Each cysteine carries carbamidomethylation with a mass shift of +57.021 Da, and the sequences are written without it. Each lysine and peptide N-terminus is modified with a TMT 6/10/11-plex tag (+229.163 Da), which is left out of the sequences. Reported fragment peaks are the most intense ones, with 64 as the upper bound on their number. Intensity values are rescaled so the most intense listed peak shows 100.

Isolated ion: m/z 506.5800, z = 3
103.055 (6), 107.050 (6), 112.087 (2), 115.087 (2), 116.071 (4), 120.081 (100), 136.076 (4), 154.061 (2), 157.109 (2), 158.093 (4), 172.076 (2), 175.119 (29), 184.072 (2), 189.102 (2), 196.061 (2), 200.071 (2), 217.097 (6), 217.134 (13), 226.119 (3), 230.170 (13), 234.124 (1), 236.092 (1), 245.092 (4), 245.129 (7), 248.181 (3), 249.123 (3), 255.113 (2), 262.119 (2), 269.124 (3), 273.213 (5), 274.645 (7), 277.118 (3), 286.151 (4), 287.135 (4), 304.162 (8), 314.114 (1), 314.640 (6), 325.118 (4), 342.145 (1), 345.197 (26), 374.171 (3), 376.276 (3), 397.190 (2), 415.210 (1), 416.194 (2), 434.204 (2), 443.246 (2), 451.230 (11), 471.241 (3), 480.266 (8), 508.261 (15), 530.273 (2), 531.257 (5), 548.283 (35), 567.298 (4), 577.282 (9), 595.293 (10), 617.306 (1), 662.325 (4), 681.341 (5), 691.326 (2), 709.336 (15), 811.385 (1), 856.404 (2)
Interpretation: DYSNFNPFER
How sure: 99%
PTMs: only the fixed ones | Elemental formula: C66[13C]4H97N16[15N]O21 | Precursor error: +2.1 ppm | Explained intensity: 82% | Cleavages seen: 9 of 9 | Observed mass: 1516.718 Da
Fragment ions:
103.055 6 ?
107.050 6 ?
112.087 2 imm R-NH3
115.087 2 ?
116.071 4 ?
120.081 100 imm F
136.076 4 imm Y
154.061 2 ?
157.109 2 y_1-H2O
158.093 4 y_1-NH3
172.076 2 ?
175.119 29 y_1
184.072 2 ?
189.102 2 ?
196.061 2 ?
200.071 2 ?
217.097 6 ?
217.134 13 PF-CO internal
226.119 3 y_3++
230.170 13 tag ion
234.124 1 NF-CO internal
236.092 1 ?
245.092 4 ?
245.129 7 PF internal
248.181 3 ?
249.123 3 FE-CO internal
255.113 2 ?
262.119 2 NF internal
269.124 3 ?
273.213 5 ?
274.645 7 y_4++
277.118 3 FE internal
286.151 4 y_2-H2O
287.135 4 y_2-NH3
304.162 8 y_2
314.114 1 ?
314.640 6 ?
325.118 4 ?
342.145 1 ?
345.197 26 b_1
374.171 3 PFE internal
376.276 3 ?
397.190 2 ?
415.210 1 ?
416.194 2 ?
434.204 2 y_3-NH3
443.246 2 ?
451.230 11 y_3
471.241 3 ?
480.266 8 a_2
508.261 15 b_2
530.273 2 y_4-H2O
531.257 5 y_4-NH3
548.283 35 y_4
567.298 4 a_3
577.282 9 b_3-H2O
595.293 10 b_3
617.306 1 ?
662.325 4 y_5
681.341 5 a_4
691.326 2 b_4-H2O
709.336 15 b_4
811.385 1 ?
856.404 2 b_5

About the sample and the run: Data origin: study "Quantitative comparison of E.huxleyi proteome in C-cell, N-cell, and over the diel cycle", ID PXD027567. The sample was taken from Emiliania huxleyi. Enzymatic digestion was performed using trypsin. Fragmentation by HCD; spectra measured on Q Exactive HF.